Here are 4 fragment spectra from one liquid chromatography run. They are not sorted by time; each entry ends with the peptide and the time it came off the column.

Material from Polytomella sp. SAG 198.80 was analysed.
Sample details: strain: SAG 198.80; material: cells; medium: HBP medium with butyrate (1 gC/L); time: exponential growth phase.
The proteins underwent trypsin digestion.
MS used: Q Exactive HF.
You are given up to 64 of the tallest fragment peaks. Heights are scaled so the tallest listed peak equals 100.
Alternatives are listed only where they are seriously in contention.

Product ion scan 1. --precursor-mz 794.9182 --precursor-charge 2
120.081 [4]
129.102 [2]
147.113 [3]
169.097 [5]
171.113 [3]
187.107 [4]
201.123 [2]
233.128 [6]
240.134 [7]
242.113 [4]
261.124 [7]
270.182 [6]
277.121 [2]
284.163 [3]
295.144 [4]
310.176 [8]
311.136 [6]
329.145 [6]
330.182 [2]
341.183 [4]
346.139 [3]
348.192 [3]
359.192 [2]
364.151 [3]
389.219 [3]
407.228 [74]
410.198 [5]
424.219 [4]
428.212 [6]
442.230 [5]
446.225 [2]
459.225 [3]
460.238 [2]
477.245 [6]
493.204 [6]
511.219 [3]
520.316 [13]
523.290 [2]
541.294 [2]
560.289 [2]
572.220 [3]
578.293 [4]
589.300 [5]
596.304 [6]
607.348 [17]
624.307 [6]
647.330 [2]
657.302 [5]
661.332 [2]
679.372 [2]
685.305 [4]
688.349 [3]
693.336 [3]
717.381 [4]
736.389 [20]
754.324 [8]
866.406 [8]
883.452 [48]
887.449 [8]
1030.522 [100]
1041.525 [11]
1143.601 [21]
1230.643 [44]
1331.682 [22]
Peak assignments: 147.113 -> y1 +K; 310.176 -> y2 +Y; 407.228 -> y3 +P; 520.316 -> y4 +L; 607.348 -> y5 +S; 736.389 -> y6 +E; 883.452 -> y7 +F; 442.230 -> y7^2; 1030.522 -> y8 +F; 1143.601 -> y9 +I; 1230.643 -> y10 +S; 1331.682 -> y11 +T; 187.107 -> b2 +VS; 359.192 -> b4 +AT; 446.225 -> b5 +S; 129.102 -> y1-H2O; 389.219 -> y3-H2O; 169.097 -> b2-H2O; 240.134 -> b3-H2O; 341.183 -> b4-H2O; 428.212 -> b5-H2O; 541.294 -> b6-H2O; 201.123 -> internal-SI; 233.128 -> internal-PY-CO; 261.124 -> internal-PY; 295.144 -> internal-FF; 330.182 -> internal-SIF-H2O; 346.139 -> internal-FES-H2O; 348.192 -> internal-SIF; 364.151 -> internal-FES; 511.219 -> internal-FFES; 120.081 -> F immonium
Putative peptide: VSATSIFFESLPYK
How sure: 0.99
RT: 51.6 min

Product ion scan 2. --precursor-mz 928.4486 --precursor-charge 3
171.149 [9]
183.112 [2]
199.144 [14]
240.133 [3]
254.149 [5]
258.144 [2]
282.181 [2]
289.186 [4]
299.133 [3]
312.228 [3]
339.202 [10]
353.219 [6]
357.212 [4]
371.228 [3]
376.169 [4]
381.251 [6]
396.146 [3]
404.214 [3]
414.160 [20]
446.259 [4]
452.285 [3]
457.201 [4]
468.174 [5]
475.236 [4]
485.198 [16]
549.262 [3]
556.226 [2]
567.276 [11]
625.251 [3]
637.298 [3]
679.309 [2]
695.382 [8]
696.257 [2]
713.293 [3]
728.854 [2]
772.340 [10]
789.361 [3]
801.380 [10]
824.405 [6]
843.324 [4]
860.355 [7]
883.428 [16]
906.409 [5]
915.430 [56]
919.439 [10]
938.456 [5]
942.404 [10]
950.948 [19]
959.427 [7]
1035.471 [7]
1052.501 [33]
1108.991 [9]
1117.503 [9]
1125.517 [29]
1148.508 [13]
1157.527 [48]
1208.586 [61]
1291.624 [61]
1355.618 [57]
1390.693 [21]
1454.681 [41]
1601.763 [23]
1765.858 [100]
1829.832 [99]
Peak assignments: 289.186 -> y3 +AAK; 404.214 -> y4 +D; 567.276 -> y5 +Y; 824.405 -> y7 +EK; 938.456 -> y8 +N; 1052.501 -> y9 +N; 1208.586 -> y11 +GV; 1355.618 -> y12 +M[Oxidation]; 1454.681 -> y13 +V; 1601.763 -> y14 +F; 801.380 -> y14^2; 1829.832 -> y16 +PM; 915.430 -> y16^2; 950.948 -> y17^2 +A; 1108.991 -> y20^2 +SND; 1157.527 -> y21^2 +P; 199.144 -> b2 +VV; 312.228 -> b3 +I; 549.262 -> y5-H2O; 1035.471 -> y9-NH3; 1291.624 -> y12-CH4SO; 1390.693 -> y13-CH4SO; 1765.858 -> y16-CH4SO; 883.428 -> y16-CH4SO^2; 1148.508 -> y21-H2O^2; 381.251 -> b4-H2O; 452.285 -> b5-H2O; 171.149 -> a2; 240.133 -> internal-EK-H2O; 258.144 -> internal-EK; 299.133 -> internal-PSN; 371.228 -> internal-VISA; 376.169 -> internal-PMF; 414.160 -> internal-PSND; 457.201 -> internal-VNNE; 475.236 -> internal-PMFV; 485.198 -> internal-PSNDA
Putative peptide: VVISAPSNDAPMFVM[Oxidation]GVNNEKYDAAK
How sure: 0.99
RT: 31.7 min

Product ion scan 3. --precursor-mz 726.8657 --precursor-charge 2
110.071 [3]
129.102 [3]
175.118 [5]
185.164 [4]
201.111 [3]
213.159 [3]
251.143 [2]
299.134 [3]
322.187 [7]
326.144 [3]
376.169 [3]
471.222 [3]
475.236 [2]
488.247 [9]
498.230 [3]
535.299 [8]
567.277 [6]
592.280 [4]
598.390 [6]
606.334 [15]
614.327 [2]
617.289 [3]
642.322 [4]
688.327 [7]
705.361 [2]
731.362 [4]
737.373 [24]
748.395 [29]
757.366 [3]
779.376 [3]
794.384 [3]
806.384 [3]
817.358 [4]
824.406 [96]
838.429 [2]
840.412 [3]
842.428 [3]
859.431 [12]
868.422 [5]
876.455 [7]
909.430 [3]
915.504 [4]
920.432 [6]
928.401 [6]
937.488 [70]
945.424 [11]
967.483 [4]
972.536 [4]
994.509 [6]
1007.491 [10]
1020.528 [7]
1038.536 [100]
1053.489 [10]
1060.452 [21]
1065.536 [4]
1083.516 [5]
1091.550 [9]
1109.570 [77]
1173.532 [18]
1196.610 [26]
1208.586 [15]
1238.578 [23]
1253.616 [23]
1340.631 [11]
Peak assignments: 175.118 -> y1 +R; 535.299 -> y5; 606.334 -> y6 +A; 737.373 -> y7 +M; 824.406 -> y8 +S; 937.488 -> y9 +L; 1038.536 -> y10 +T; 1109.570 -> y11 +A; 1196.610 -> y12 +S; 1253.616 -> y13 +G; 1020.528 -> y10-H2O; 326.144 -> b5-H2O; 498.230 -> b7-H2O
Putative peptide: AGAGSATLSMAFAAAR
How sure: 0.99
RT: 33.6 min

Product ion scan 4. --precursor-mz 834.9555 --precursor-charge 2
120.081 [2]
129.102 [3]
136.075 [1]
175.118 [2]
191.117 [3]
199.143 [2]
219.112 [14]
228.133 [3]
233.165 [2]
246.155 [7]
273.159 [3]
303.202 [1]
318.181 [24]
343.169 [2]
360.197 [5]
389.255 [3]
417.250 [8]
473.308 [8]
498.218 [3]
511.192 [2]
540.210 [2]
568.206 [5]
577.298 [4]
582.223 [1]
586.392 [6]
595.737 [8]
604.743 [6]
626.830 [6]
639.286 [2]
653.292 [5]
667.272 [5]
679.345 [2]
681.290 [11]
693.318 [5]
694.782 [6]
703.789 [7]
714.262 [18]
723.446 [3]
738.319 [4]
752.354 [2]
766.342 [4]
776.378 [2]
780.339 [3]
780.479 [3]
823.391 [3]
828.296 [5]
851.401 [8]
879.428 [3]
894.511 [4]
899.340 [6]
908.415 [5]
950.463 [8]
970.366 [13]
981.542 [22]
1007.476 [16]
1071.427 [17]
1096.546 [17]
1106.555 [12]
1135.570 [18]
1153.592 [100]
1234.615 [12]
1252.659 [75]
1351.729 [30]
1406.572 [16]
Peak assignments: 303.202 -> y3 +GVK; 473.308 -> y5 +GL; 586.392 -> y6 +I; 723.446 -> y7 +H; 780.479 -> y8 +G; 894.511 -> y9 +N; 981.542 -> y10 +S; 1153.592 -> y12 +GD; 577.298 -> y12^2; 1252.659 -> y13 +V; 626.830 -> y13^2; 1351.729 -> y14 +V; 219.112 -> b2 +AF; 318.181 -> b3 +V; 417.250 -> b4 +V; 129.102 -> y1-H2O; 1135.570 -> y12-H2O; 191.117 -> a2; 389.255 -> a4; 199.143 -> internal-VV; 228.133 -> internal-GLG; 120.081 -> F immonium
Putative peptide: AFVVVGDSNGHIGLGVK
How sure: 0.99
RT: 31.0 min